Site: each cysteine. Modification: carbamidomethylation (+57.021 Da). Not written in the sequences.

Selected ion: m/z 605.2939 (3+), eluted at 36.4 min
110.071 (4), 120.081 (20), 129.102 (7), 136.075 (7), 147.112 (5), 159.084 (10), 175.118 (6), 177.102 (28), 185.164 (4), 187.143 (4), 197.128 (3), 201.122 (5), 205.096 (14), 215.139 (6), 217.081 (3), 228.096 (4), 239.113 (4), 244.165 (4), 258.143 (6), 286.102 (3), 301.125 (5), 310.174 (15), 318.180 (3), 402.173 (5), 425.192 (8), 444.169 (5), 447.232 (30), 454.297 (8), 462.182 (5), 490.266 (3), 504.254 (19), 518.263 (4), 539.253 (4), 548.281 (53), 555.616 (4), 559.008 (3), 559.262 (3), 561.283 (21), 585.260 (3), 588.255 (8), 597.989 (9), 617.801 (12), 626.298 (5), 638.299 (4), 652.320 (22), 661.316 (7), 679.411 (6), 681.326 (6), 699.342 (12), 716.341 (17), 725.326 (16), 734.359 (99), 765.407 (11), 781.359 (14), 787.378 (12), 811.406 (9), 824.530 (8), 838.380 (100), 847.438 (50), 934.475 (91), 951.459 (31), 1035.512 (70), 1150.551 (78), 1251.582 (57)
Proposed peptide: GFLTGSTDTSLWTHYK
Reliability: 0.99
Modified residues: none
Calculated mass: 1812.8683 Da
Error: -4.6 ppm
Intensity explained: 64%
Backbone bonds with an ion: 12 of 15
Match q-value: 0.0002
Source protein: Phosphoribosylaminoimidazole-succinocarboxamide synthase, chloroplastic (PPAR00522_LOCUS7630, A0A7S0UT39)
Position in protein: 154-169
Measured neutral mass: 1812.860 Da
Order not shown by the fragments: G1-F2, T4-S6
What each peak is: 110.071 imm(H), 120.081 imm(F), 129.102 y1-18, 136.075 imm(Y), 147.112 y1, 177.102 a2, 187.143 internal LT-28, 197.128 internal LT-18, 201.122 internal SL, 205.096 b2, 215.139 internal LT, 217.081 internal TD, 239.113 internal TH, 301.125 internal HY, 310.174 y2, 318.180 b3, 402.173 internal THY, 425.192 internal WTH, 447.232 y3, 518.263 y8^2, 548.281 y4, 588.255 internal WTHY, 626.298 y10^2, 716.341 y5-18, 734.359 y5, 847.438 y6, 934.475 y7, 1035.512 y8, 1150.551 y9, 1251.582 y10

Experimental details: Origin (species): Polytomella sp. SAG 198.80. The protease here was trypsin. Tandem mass spectra were obtained on Q Exactive HF.